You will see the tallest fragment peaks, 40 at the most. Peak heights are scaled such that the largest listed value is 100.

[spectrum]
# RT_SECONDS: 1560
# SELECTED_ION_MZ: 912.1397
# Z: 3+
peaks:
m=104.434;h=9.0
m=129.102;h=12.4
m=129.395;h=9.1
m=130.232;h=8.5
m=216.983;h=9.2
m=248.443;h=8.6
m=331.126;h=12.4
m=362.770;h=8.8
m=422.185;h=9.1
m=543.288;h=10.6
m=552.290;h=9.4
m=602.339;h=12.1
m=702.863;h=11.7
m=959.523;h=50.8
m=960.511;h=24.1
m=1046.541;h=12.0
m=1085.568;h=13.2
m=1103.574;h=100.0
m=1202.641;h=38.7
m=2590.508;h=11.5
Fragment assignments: 543.29 [b10-H2O++], 552.29 [b10++], 702.86 [b13++], 959.52 [y9], 1046.54 [y10], 1085.57 [y21++], 1103.57 [b10], 1202.64 [b11]
Best candidate: LAENHPQLTVVSDQVGSPTSTVDLAR (0.60)
Observed mass: 2733.397 Da

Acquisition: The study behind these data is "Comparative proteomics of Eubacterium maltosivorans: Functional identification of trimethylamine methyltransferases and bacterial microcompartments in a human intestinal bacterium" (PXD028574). In terms of species, the sample is from Eubacterium maltosivorans. Eubacterium maltosivorans, a human gut bacterium, was grown on different quaternary amines (carnitine, choline, betaine) and a further condition to identify proteins such as trimethylamine methyltransferases and bacterial microcompartment proteins involved in their degradation. Each condition was done in two biological replicates and analysed by shotgun proteomics. The sample: material: cells; medium: basal medium with 2.5 g/L peptone and 2.5 g/L yeast extract; treatment: betaine; dose: 20 mM; time: late exponential phase. The sample was digested using trypsin. Instrument used: Orbitrap Exploris 480. Fragmentation used: HCD.